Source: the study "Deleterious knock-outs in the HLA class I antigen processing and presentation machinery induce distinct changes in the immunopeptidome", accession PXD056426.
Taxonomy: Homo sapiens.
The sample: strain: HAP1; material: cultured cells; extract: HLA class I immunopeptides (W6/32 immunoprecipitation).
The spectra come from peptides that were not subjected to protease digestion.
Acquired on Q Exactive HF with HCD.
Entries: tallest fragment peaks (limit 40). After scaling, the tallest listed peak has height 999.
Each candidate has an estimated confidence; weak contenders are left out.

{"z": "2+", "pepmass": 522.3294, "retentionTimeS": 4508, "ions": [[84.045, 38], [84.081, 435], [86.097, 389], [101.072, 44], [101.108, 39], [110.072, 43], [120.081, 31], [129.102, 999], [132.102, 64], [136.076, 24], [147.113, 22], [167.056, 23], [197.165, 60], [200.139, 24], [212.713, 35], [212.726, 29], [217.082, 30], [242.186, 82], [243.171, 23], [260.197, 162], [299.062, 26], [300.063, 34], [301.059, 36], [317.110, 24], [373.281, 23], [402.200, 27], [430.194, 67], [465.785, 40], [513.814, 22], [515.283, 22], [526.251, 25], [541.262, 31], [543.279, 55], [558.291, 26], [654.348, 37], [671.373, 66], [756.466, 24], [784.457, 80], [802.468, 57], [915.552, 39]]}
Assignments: 84.081 (immonium K-NH3), 86.097 (immonium L/I), 101.108 (a1), 132.102 (y1), 242.186 (b2), 243.171 (y2-NH3), 260.197 (y2), 317.110 (int SDN), 373.281 (y3), 430.194 (int LSDN), 513.814 (p-NH3²⁺), 541.262 (b5-NH3), 558.291 (b5), 654.348 (b6-NH3), 671.373 (b6), 756.466 (a7), 784.457 (b7), 802.468 (y7), 915.552 (y8)
Peptide: KLSDNILKL
Match probability: 99%
Alternatives: -
Chemical formula: C47H86N12O14
Mass error: +5.4 ppm
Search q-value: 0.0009
Source protein: Nesprin-2 (SYNE2, Q8WXH0)
Protein positions: 948-956
Order not shown by the fragments: S3-N5